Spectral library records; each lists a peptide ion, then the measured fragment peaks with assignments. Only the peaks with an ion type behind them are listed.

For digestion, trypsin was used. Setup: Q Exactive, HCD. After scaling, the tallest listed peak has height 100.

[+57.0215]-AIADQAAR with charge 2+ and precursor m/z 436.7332
84.045	14	imm. Q-NH3
86.097	100	imm. L/I
88.040	2	imm. D
101.071	50	a1
112.087	5	imm. R-NH3
129.066	11	b1
158.092	5	y1-NH3
175.119	37	y1
214.155	86	a2
242.149	11	b2
313.186	2	b3
315.130	4	internal-ADQ
445.251	18	y4
542.268	6	y5-H2O
543.252	4	y5-NH3
560.279	35	y5
631.315	65	y6
744.398	6	y7
Match confidence: probable

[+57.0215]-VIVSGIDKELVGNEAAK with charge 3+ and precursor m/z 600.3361
129.102	100	a1
130.086	3	y1-NH3
147.113	8	y1
159.113	1	internal-VS-CO
185.165	5	internal-IV-CO
187.107	3	internal-VS
200.139	9	y2-H2O
213.160	3	internal-IV
218.150	7	y2
242.186	79	a2
244.129	8	internal-DK
258.145	3	internal-KE
270.181	23	b2
272.123	1	internal-EAA
286.141	1	internal-GID
289.188	6	y3
357.214	1	internal-IDK
369.248	5	b3
373.173	6	internal-DKE
529.796	1	y10^2+
532.272	4	y5
587.308	5	y11^2+
589.293	22	y6
672.361	7	y13^2+
688.362	19	y7
715.876	25	y14^2+
765.411	60	y15^2+
801.444	12	y8
812.950	1	y16-H2O^2+
821.956	18	y16^2+
912.482	2	y9-H2O
930.488	14	y9
998.546	3	b9
1058.581	6	y10
1173.608	8	y11
1343.713	1	y13
1430.746	1	y14
Match confidence: probable